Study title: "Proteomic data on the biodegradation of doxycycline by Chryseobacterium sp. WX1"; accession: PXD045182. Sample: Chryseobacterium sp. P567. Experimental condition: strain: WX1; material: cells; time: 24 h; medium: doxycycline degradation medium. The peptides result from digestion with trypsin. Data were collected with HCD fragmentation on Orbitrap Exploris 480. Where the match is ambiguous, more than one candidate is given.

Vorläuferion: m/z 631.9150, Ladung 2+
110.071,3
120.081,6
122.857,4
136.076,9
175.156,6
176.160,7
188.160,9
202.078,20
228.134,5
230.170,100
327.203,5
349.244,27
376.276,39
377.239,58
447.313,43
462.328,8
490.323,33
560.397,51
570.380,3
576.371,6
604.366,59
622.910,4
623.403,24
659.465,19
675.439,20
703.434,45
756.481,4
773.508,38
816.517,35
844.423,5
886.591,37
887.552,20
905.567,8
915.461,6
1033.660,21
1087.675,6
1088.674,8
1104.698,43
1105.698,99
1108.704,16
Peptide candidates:
1. [TMT6plex]-FLNVLAK[TMT6plex]	0.99
Molecular formula: C55[13C]8H105N11[15N]2O13
Error: -0.7 ppm
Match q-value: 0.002
Labelled peaks: [(230.17, "intact tag"), (604.37, "b3"), (377.24, "b1"), (560.40, "y3"), (703.43, "b4"), (447.31, "y2"), (376.28, "y1"), (773.51, "y5"), (886.59, "y6"), (816.52, "b5"), (490.32, "b2"), (349.24, "a1"), (623.40, "p-NH3^2"), (675.44, "a4"), (887.55, "b6"), (659.47, "y4"), (462.33, "a2"), (576.37, "a3"), (120.08, "immonium F"), (228.13, "int(LN)"), (327.20, "int(LNV)"), (622.91, "p-H2O^2"), (756.48, "y5-NH3")]